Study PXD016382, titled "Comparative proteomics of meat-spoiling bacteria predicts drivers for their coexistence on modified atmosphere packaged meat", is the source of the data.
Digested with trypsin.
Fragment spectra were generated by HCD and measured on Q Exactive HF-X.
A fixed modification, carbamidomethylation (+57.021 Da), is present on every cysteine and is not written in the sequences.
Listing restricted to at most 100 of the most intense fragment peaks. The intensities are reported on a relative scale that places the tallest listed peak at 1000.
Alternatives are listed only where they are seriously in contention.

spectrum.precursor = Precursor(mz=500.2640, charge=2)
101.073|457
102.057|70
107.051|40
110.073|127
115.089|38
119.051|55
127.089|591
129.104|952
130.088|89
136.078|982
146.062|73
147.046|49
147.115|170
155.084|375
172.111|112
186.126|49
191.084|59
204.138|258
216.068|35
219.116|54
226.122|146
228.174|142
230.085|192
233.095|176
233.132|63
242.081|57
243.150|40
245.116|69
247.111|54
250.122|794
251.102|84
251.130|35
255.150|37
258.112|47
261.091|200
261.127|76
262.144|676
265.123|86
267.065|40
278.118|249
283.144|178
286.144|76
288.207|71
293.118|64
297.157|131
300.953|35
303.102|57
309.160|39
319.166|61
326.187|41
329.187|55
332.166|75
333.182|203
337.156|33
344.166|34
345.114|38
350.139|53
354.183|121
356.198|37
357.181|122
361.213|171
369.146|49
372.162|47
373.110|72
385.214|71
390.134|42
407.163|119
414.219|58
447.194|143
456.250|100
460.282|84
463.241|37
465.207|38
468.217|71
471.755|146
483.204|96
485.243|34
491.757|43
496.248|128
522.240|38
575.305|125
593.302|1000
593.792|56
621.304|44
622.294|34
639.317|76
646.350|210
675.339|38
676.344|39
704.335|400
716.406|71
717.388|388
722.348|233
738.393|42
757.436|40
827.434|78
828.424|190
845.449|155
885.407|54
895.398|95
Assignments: [(262.144, "y(2)"), (361.213, "y(3)"), (460.282, "y(4)"), (646.350, "y(6)"), (717.388, "y(7)"), (845.449, "y(8)"), (471.755, "y(9)^2"), (155.084, "b(2)"), (283.144, "b(3)"), (354.183, "b(4)"), (639.317, "b(7)"), (738.393, "b(8)"), (245.116, "y(2)-NH3"), (827.434, "y(8)-H2O"), (828.424, "y(8)-NH3"), (414.219, "y(8)-H2O^2"), (463.241, "y(9)-NH3^2"), (337.156, "b(4)-NH3"), (522.240, "b(6)-H2O"), (621.304, "b(7)-H2O"), (622.294, "b(7)-NH3"), (127.089, "a(2)"), (255.150, "a(3)"), (326.187, "a(4)"), (491.757, "precursor-NH3^2"), (258.112, "internal-AAN(deam)"), (286.144, "internal-AN(deam)V"), (357.181, "internal-AAN(deam)V"), (385.214, "internal-AN(deam)VV"), (101.073, "immonium Q")]
Assignment: GPQAAN(deam)VVKD, probability 99%
Modifications: deamidation on N6
Elemental formula: C42H70N12O16
Theoretical neutral mass: 998.5033 Da
Mass error: +10.2 ppm
Explained intensity: 33%
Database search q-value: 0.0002
Species: Brochothrix thermosphacta
Measured neutral mass: 998.513 Da